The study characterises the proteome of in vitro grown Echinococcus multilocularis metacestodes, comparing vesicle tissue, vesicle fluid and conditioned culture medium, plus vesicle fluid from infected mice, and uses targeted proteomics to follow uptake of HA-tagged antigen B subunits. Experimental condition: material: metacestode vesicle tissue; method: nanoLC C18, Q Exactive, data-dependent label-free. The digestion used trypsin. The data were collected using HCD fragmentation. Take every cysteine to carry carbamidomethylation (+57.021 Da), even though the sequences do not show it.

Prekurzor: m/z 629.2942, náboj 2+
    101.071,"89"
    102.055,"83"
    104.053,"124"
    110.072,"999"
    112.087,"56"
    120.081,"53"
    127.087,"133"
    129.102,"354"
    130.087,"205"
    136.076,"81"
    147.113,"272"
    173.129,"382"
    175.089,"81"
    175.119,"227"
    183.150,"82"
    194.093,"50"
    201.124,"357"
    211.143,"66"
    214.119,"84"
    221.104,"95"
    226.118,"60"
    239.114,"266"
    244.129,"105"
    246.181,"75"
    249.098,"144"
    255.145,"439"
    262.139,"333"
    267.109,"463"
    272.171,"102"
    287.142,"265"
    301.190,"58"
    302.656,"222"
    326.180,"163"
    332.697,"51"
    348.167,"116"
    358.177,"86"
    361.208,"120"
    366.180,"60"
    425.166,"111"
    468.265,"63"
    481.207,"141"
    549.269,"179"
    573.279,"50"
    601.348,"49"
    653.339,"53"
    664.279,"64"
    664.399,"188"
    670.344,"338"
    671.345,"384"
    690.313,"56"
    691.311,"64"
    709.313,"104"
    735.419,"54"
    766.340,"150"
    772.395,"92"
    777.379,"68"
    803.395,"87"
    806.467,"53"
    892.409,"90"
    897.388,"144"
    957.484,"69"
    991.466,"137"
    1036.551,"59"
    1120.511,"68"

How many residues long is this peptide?
The peptide has 11 residues.

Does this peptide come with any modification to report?
No.

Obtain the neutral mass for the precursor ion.
Applying (m/z − 1.00728) × 2 yields 1256.574 Da.

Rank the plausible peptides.
HEVDIDGMVDK, confident

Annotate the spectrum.
* 102.055 = immonium E
* 104.053 = immonium M
* 110.072 = immonium H
* 129.102 = y1-H2O
* 130.087 = y1-NH3
* 147.113 = y1
* 239.114 = a2
* 244.129 = y2-H2O
* 249.098 = b2-H2O
* 262.139 = y2
* 267.109 = b2
* 348.167 = b3-H2O
* 361.208 = y3
* 366.180 = b3
* 481.207 = b4
* 549.269 = y5
* 691.311 = b6-H2O
* 709.313 = b6
* 766.340 = b7
* 777.379 = y7
* 892.409 = y8
* 897.388 = b8
* 991.466 = y9
* 1120.511 = y10